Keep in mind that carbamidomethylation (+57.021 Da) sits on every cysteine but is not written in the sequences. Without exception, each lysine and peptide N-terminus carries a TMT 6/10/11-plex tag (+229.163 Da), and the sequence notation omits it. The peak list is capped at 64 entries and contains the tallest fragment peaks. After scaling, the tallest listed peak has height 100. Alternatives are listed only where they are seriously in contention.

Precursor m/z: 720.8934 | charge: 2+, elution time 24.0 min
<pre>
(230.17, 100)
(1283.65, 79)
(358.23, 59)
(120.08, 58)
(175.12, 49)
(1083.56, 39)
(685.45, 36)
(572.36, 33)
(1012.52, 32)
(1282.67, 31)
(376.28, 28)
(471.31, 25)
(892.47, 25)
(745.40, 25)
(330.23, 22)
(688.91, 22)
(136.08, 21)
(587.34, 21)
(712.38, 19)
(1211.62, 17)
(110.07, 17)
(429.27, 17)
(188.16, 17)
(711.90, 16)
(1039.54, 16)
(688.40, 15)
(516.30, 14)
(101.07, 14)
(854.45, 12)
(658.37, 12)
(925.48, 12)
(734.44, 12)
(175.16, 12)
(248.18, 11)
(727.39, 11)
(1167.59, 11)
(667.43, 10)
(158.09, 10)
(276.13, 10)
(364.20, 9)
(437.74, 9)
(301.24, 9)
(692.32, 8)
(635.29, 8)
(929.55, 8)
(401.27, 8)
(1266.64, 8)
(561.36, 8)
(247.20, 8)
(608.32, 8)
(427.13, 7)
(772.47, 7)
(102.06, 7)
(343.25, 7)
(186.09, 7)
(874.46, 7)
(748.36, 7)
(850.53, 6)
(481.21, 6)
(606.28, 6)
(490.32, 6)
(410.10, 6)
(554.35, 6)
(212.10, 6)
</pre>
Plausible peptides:
  QASAASFFQVR (confident)
Modified residues: only the fixed ones
Elemental formula: C62[13C]4H102N17[15N]O18
Mass error: -0.1 ppm
Matched intensity: 51%
Source protein: WD repeat and HMG-box DNA-binding protein 1 (WDHD1, A0A1D5PDL4)
Organism: Gallus gallus
Observed mass: 1439.772 Da
Annotated peaks:
| m/z | ion |
|---|---|
| 175.12 | y1 |
| 854.45 | y7 |
| 925.48 | y8 |
| 1012.52 | y9 |
| 1083.56 | y10 |
| 358.23 | b1 |
| 429.27 | b2 |
| 516.30 | b3 |
| 587.34 | b4 |
| 658.37 | b5 |
| 745.40 | b6 |
| 892.47 | b7 |
| 1039.54 | b8 |
| 1167.59 | b9 |
| 158.09 | y1-NH3 |
| 727.39 | b6-H2O |
| 874.46 | b7-H2O |
| 330.23 | a1 |
| 401.27 | a2 |
| 712.38 | parent-NH3++ |
| 276.13 | int FQ |
| 101.07 | immonium Q |
| 120.08 | immonium F |
| 230.17 | intact tag |

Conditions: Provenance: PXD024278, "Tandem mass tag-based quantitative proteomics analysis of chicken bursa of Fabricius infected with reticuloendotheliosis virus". Sample origin: Gallus gallus. Protein cleavage by trypsin. Acquisition details: instrument Q Exactive Plus, fragmentation HCD.